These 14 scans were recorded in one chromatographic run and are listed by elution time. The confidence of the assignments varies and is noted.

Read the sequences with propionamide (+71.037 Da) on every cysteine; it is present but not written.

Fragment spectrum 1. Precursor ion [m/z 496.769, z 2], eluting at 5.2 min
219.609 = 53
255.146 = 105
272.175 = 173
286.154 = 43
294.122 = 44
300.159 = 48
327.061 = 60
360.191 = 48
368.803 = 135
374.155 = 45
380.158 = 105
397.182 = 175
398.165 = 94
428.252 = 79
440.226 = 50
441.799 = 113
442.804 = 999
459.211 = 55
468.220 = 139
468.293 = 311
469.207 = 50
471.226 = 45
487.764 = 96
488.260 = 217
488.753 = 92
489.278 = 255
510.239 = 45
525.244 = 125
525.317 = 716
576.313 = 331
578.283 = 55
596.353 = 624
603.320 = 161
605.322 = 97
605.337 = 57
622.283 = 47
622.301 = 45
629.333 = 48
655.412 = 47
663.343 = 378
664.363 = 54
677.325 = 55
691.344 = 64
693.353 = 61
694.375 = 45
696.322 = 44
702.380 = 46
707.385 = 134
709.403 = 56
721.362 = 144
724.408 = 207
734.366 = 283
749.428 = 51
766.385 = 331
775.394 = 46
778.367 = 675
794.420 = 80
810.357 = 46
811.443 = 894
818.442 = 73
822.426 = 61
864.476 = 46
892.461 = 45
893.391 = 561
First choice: no peptide assigned

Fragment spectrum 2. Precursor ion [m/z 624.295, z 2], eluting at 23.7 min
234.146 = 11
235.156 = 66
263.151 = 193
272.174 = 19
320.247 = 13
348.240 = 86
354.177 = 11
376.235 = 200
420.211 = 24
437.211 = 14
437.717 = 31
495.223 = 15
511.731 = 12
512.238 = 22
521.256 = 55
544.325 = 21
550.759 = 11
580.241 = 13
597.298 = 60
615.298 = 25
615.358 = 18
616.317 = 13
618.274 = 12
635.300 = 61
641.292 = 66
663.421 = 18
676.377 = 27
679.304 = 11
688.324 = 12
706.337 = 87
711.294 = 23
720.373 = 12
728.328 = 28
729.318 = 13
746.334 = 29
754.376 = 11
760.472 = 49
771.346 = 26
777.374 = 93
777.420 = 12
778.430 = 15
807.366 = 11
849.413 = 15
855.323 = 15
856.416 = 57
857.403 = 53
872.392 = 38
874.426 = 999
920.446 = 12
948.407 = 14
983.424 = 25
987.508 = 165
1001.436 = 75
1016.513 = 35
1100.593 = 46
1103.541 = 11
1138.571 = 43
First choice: FVETCPSEHK
Probability: 90%
Mods: only the fixed ones
Protein: Microtubule-associated protein 2 (MAP2, P11137)
Peaks accounted for: 597.298 -> y5 | 771.346 -> y6 | 872.392 -> y7 | 1001.436 -> y8 | 550.759 -> y9^2 | 983.424 -> y8-H2O

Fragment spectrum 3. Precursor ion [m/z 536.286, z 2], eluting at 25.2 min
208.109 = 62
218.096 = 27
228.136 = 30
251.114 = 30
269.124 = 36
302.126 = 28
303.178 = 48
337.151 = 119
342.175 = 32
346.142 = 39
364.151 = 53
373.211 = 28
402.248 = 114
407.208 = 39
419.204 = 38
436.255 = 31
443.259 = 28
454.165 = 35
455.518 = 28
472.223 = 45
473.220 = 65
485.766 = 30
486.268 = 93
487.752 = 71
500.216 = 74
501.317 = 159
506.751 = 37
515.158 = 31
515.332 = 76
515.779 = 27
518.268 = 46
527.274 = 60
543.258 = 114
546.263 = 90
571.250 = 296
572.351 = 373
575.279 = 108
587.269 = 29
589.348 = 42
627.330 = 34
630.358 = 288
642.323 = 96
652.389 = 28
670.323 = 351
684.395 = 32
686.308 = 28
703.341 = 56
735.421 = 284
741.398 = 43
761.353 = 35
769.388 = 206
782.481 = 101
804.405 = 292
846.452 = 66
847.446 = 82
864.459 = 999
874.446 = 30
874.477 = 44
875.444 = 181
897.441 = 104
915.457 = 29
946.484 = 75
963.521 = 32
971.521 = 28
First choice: unassigned

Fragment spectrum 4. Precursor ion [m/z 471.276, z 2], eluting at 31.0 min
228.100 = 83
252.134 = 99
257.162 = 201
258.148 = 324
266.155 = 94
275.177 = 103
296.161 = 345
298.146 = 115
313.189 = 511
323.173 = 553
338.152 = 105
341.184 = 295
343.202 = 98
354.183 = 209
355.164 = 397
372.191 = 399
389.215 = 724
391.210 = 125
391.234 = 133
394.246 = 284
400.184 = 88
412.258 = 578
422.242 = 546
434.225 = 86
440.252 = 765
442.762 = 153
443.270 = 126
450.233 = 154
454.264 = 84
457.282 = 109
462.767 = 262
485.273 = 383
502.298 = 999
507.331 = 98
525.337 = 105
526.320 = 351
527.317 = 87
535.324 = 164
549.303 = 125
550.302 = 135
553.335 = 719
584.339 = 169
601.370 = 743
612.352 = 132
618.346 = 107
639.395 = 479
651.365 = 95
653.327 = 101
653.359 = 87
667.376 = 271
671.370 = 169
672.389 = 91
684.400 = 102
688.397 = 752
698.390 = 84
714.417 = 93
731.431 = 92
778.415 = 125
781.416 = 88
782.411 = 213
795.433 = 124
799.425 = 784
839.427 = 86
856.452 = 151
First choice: GLT(-h2o)SVINQK
Probability: 85%
Mods: dehydration on T3
Protein: L-lactate dehydrogenase B chain (LDHB, P07195)
Peaks accounted for: 275.177 -> y2 | 389.215 -> y3 | 502.298 -> y4 | 601.370 -> y5 | 688.397 -> y6 | 442.762 -> y8^2 | 341.184 -> b4 | 440.252 -> b5 | 553.335 -> b6 | 667.376 -> b7 | 795.433 -> b8 | 257.162 -> y2-H2O | 258.148 -> y2-NH3 | 372.191 -> y3-NH3 | 485.273 -> y4-NH3 | 584.339 -> y5-NH3 | 671.370 -> y6-NH3 | 323.173 -> b4-H2O | 422.242 -> b5-H2O | 535.324 -> b6-H2O | 778.415 -> b8-NH3 | 313.189 -> a4 | 412.258 -> a5 | 525.337 -> a6 | 462.767 -> prec-NH3^2

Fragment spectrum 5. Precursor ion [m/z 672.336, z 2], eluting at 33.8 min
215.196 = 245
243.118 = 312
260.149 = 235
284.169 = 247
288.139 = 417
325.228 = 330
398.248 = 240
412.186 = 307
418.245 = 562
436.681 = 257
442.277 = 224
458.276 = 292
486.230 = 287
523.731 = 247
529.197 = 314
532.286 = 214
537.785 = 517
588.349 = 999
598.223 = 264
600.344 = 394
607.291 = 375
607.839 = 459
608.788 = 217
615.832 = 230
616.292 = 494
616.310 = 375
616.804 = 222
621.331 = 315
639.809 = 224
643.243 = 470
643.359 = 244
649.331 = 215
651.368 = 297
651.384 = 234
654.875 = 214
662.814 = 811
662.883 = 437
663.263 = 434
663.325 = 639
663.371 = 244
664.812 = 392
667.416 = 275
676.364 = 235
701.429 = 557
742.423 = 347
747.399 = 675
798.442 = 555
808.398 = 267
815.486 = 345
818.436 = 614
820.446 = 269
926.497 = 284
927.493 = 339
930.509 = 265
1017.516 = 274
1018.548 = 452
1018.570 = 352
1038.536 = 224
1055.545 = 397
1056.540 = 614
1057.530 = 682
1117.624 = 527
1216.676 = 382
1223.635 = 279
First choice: no confident match

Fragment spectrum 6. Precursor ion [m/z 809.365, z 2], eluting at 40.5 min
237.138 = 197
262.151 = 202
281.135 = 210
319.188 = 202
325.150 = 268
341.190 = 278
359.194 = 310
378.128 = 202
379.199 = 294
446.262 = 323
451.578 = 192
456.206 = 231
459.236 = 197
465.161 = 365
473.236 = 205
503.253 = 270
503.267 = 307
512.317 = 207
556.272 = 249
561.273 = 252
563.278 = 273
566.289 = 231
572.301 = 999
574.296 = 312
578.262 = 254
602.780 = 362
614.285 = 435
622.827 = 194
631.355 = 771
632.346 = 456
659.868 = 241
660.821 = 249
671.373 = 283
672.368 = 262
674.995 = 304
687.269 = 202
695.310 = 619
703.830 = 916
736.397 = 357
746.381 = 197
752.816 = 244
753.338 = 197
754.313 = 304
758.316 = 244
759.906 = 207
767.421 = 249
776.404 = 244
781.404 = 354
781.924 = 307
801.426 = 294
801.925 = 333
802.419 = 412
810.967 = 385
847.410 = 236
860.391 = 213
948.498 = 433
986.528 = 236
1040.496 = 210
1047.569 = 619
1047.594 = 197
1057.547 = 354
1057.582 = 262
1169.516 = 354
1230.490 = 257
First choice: IDYGEYMDKN(deam)NVR
Probability: 90%
Competing matches: IDYGEYMDKNN(deam)VR (5%)
Mods: deamidation on N10
Protein: Single-stranded DNA-binding protein, mitochondrial (SSBP1, Q04837)
Peaks accounted for (first sequence): 503.253 -> y4 | 631.355 -> y5 | 746.381 -> y6 | 1040.496 -> y8 | 1169.516 -> y9 | 695.310 -> y11^2 | 752.816 -> y12^2 | 1230.490 -> b10 | 860.391 -> y7-NH3

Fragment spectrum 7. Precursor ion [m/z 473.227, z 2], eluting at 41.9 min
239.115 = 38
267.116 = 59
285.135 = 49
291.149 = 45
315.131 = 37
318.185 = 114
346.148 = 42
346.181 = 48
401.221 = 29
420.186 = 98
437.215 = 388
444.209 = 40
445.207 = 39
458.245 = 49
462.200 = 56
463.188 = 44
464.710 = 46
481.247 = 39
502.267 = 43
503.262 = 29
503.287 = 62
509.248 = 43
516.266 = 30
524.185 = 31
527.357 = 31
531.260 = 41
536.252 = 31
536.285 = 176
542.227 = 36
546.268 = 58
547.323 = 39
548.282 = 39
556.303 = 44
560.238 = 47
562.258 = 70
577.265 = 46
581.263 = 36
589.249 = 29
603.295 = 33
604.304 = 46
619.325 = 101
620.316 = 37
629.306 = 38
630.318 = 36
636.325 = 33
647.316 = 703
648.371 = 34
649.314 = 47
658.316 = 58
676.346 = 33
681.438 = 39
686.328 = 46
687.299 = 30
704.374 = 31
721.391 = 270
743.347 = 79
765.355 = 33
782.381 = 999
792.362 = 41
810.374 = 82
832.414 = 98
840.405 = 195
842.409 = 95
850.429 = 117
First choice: YYT(-h2o)VFDR
Probability: 90%
Mods: dehydration on T3
Peaks accounted for: 437.215 -> y3 | 536.285 -> y4 | 619.325 -> y5 | 782.381 -> y6 | 509.248 -> b4 | 420.186 -> y3-NH3 | 765.355 -> y6-NH3 | 481.247 -> a4 | 464.710 -> prec-NH3^2 | 445.207 -> T(-h2o)VFD internal

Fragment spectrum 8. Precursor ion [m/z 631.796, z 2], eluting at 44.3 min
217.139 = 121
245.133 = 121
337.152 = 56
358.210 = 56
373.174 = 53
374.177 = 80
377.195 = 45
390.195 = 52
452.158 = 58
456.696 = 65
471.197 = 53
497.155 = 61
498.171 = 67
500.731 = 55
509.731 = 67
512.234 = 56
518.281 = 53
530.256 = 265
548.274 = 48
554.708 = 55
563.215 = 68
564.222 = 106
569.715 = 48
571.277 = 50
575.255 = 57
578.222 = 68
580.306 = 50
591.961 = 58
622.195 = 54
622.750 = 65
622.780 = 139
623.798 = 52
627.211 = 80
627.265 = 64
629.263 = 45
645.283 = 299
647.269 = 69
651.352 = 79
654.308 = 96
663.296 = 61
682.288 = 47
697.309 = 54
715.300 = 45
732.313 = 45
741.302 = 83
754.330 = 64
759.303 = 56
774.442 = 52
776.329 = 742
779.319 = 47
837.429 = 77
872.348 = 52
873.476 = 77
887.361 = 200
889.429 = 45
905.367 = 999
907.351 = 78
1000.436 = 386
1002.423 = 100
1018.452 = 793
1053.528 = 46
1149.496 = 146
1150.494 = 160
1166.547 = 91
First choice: unassigned

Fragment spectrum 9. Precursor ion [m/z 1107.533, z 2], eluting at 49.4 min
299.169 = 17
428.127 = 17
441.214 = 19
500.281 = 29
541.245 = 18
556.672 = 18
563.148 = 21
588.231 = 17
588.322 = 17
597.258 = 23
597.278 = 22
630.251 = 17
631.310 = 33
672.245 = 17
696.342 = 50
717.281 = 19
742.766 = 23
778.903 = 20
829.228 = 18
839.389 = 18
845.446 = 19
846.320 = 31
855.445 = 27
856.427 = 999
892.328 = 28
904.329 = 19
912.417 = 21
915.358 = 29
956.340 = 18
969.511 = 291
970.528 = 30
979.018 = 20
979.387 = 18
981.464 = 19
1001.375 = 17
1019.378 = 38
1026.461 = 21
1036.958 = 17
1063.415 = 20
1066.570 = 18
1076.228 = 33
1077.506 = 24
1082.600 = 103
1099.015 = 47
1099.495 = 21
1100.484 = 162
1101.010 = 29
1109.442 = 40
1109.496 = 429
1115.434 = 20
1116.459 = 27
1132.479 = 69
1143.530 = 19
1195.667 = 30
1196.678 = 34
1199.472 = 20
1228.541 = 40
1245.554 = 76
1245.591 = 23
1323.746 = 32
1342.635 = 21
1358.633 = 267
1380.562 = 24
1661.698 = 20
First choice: NTNDANSCQIIIPQNQVN(deam)R
Probability: 40%
Competing matches: NTNDANSCQIIIPQN(deam)QVNR (35%); NTNDANSCQIIIPQNQ(deam)VNR (10%)
Peaks accounted for (first sequence): 631.310 -> y5 | 856.427 -> y7 | 969.511 -> y8 | 1082.600 -> y9 | 1195.667 -> y10 | 1323.746 -> y11 | 630.251 -> b6 | 717.281 -> b7 | 1019.378 -> b9 | 1132.479 -> b10 | 1245.554 -> b11 | 1358.633 -> b12 | 839.389 -> y7-NH3 | 1001.375 -> b9-H2O | 1115.434 -> b10-NH3 | 1228.541 -> b11-NH3 | 1099.015 -> prec-NH3^2 | 1196.678 -> y10 M+1

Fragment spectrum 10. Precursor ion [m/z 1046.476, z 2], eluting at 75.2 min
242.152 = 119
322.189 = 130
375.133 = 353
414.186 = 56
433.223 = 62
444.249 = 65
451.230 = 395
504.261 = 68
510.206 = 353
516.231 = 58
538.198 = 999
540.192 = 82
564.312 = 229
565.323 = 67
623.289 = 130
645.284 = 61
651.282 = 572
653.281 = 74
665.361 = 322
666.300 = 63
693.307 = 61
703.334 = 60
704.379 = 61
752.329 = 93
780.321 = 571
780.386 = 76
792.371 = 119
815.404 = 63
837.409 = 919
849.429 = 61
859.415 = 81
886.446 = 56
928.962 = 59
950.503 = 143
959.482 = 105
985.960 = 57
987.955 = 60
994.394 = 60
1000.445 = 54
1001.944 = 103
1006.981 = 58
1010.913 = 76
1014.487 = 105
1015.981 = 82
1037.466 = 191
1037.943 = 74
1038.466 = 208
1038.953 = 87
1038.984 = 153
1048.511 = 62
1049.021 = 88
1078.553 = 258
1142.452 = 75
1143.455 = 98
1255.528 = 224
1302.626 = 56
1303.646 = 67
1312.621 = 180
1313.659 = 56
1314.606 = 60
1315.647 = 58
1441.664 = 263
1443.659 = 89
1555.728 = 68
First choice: (fo)-MSQYLESM(ox)QIGDTIEFR
Probability: 85%
Mods: formylation on the N-terminus and oxidation on M8
Protein: NADH-cytochrome b5 reductase 3 (CYB5R3, P00387)
Peaks accounted for: 322.189 -> y2 | 451.230 -> y3 | 564.312 -> y4 | 665.361 -> y5 | 780.386 -> y6 | 837.409 -> y7 | 950.503 -> y8 | 1078.553 -> y9 | 1312.621 -> y11 | 1441.664 -> y12 | 859.415 -> y14^2 | 375.133 -> b3 | 538.198 -> b4 | 651.282 -> b5 | 780.321 -> b6 | 1142.452 -> b9 | 1255.528 -> b10 | 433.223 -> y3-H2O | 623.289 -> a5 | 752.329 -> a6 | 1037.466 -> prec-H2O^2 | 242.152 -> QI internal | 1143.455 -> b9 M+1

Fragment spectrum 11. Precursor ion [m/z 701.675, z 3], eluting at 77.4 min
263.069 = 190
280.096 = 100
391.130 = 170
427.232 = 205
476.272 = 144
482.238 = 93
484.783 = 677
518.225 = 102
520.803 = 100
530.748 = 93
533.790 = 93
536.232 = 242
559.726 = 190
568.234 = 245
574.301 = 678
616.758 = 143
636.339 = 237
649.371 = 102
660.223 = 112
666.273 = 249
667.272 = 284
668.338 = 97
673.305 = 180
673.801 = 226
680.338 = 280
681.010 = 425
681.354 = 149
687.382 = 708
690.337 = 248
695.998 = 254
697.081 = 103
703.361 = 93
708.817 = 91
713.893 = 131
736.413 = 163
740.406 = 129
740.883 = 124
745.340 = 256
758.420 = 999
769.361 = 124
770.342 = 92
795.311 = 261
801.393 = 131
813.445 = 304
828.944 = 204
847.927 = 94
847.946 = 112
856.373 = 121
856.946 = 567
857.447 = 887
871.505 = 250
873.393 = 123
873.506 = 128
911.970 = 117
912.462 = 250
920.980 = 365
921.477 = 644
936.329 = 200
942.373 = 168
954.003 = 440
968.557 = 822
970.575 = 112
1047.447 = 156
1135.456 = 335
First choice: DM(ox)QGTEEEKAPLALFGHTL
Probability: 99%
Mods: oxidation on M2
Protein: Microtubule-associated protein 2 (MAP2, P11137)
Peaks accounted for: 427.232 -> y4 | 574.301 -> y5 | 687.382 -> y6 | 758.420 -> y7 | 871.505 -> y8 | 968.557 -> y9 | 484.783 -> y9^2 | 856.946 -> y16^2 | 920.980 -> y17^2 | 263.069 -> b2 | 391.130 -> b3 | 936.329 -> b8 | 1135.456 -> b10 | 568.234 -> b10^2 | 616.758 -> b11^2 | 673.305 -> b12^2 | 708.817 -> b13^2 | 740.406 -> y7-H2O | 847.946 -> y16-H2O^2 | 911.970 -> y17-H2O^2 | 912.462 -> y17-NH3^2 | 660.223 -> b6-H2O | 559.726 -> b10-NH3^2 | 680.338 -> prec-CH4SO^3 | 695.998 -> prec-NH3^3 | 673.801 -> b12^2 M+1 | 857.447 -> y16^2 M+1 | 921.477 -> y17^2 M+1

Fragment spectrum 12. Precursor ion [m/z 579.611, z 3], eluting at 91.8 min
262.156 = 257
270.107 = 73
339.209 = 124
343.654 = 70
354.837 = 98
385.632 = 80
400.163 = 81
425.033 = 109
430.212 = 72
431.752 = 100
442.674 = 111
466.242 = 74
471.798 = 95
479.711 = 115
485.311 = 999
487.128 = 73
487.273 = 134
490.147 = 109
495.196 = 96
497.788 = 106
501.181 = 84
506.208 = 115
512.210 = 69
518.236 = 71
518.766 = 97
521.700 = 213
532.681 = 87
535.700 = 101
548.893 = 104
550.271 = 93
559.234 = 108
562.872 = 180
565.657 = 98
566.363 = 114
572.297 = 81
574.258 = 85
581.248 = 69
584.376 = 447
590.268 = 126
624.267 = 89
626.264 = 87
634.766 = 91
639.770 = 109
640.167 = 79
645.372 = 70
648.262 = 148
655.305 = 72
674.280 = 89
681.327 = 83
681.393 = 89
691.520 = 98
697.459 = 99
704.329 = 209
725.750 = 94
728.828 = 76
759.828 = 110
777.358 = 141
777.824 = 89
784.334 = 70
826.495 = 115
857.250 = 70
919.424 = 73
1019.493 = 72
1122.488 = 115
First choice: ALPFWNEEIVPQIK with an iron(III) ion in place of three protons (+52.911 Da); the site is not settled
Probability: 40%
Peaks accounted for: 485.311 -> y4 | 584.376 -> y5 | 697.459 -> y6 | 826.495 -> y7 | 1122.488 -> y9 | 518.236 -> y12^3

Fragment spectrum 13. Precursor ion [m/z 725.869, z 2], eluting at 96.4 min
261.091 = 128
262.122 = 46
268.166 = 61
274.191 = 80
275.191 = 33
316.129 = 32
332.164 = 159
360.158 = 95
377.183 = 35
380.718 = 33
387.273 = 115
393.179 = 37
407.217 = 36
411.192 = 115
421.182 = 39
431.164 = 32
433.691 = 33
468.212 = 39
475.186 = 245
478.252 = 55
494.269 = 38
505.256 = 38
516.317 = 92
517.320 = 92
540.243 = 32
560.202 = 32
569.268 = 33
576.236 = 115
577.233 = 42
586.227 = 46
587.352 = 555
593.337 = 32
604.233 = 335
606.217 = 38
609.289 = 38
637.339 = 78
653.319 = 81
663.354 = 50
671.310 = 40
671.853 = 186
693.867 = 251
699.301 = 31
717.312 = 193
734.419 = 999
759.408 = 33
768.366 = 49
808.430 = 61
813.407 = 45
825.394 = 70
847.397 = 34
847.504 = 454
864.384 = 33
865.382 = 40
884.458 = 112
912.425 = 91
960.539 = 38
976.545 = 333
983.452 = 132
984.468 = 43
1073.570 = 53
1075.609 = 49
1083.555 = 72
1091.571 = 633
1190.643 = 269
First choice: (+26)-SM(ox)VDELFAEIVR
Probability: 85%
Mods: an acetaldehyde adduct on the N-terminus and oxidation on M2
Protein: Ras-related protein Rap-2c (RAP2C, Q9Y3L5)
Peaks accounted for: 274.191 -> y2 | 387.273 -> y3 | 516.317 -> y4 | 587.352 -> y5 | 734.419 -> y6 | 847.504 -> y7 | 976.545 -> y8 | 1091.571 -> y9 | 1190.643 -> y10 | 261.091 -> b2 | 360.158 -> b3 | 475.186 -> b4 | 604.233 -> b5 | 717.312 -> b6 | 864.384 -> b7 | 1073.570 -> y9-H2O | 653.319 -> b6-CH4SO | 699.301 -> b6-H2O | 332.164 -> a3 | 576.236 -> a5 | 693.867 -> prec-CH4SO^2

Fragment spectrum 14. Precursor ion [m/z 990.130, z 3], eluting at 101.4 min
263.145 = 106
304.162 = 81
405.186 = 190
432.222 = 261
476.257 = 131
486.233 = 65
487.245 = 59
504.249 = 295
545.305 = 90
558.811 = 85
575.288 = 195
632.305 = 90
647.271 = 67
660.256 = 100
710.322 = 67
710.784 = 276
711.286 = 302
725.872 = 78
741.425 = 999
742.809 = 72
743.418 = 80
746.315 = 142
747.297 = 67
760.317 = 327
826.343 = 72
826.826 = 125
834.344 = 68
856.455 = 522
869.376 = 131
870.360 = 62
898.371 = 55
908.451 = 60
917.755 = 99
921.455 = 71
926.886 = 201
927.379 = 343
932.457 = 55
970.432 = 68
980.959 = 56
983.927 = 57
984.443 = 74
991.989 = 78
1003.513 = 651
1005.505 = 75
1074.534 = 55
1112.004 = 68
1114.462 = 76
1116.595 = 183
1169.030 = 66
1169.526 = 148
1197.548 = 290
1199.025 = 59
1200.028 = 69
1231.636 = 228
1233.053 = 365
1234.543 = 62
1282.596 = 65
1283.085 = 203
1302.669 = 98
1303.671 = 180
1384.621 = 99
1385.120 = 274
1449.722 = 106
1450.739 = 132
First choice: TVGM(ox)VAGDEETYEVFADLFDPVIQER with a sodium ion in place of a proton (+21.982 Da); the site is not settled
Probability: 90%
Protein: Creatine kinase U-type, mitochondrial (CKMT1A, P12532)
Peaks accounted for: 304.162 -> y2 | 432.222 -> y3 | 545.305 -> y4 | 741.425 -> y6 | 856.455 -> y7 | 1003.513 -> y8 | 1116.595 -> y9 | 558.811 -> y9^2 | 1231.636 -> y10 | 1302.669 -> y11 | 1449.722 -> y12 | 1169.030 -> y19^2 | 1197.548 -> y20^2 | 1233.053 -> y21^2 | 1282.596 -> y22^2 | 1384.621 -> y24^2 | 405.186 -> b4 | 504.249 -> b5 | 575.288 -> b6 | 632.305 -> b7 | 898.371 -> b9 | 486.233 -> b5-H2O | 476.257 -> a5 | 870.360 -> a9 | 984.443 -> prec-NH3^3 | 1169.526 -> y19^2 M+1 | 1385.120 -> y24^2 M+1

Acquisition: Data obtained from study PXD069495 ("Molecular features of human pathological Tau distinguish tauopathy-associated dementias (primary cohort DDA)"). The biological material was derived from Homo sapiens. Proteolysis: trypsin. The instrument in this experiment was timsTOF Pro.